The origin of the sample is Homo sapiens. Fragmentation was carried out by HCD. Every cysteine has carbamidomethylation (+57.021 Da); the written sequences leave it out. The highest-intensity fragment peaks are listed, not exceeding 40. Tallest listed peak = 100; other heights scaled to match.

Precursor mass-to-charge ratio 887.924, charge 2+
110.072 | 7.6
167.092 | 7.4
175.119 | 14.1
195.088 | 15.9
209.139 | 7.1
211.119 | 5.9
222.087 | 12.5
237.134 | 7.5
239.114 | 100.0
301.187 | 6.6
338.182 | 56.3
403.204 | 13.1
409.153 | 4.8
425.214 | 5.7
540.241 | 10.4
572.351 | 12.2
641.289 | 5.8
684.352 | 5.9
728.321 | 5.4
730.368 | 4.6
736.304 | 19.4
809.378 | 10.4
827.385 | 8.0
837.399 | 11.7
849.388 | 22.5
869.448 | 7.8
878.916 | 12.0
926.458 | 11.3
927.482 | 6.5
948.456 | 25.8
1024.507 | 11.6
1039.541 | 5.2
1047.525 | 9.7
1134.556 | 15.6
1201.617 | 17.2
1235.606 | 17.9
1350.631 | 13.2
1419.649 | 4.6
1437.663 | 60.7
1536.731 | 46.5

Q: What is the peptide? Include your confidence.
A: THVSDTSVVLSMDNNR
Assignment confidence: secure, 99%
Runners-up: none close

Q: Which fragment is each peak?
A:
239.11 b2
1437.66 y13
338.18 b3
1536.73 y14
948.46 y8
849.39 y7
736.30 y6
1235.61 y11
1134.56 y10
175.12 y1
1350.63 y12
403.20 y3
878.92 precursor-H2O++
837.40 y15++
926.46 b9
540.24 b5
809.38 b8-H2O
1047.53 y9
827.39 b8
110.07 imm H
237.13 HV internal
209.14 HV-CO internal
211.12 a2
641.29 b6
425.21 b4
728.32 b7
1039.54 b10
1419.65 y13-H2O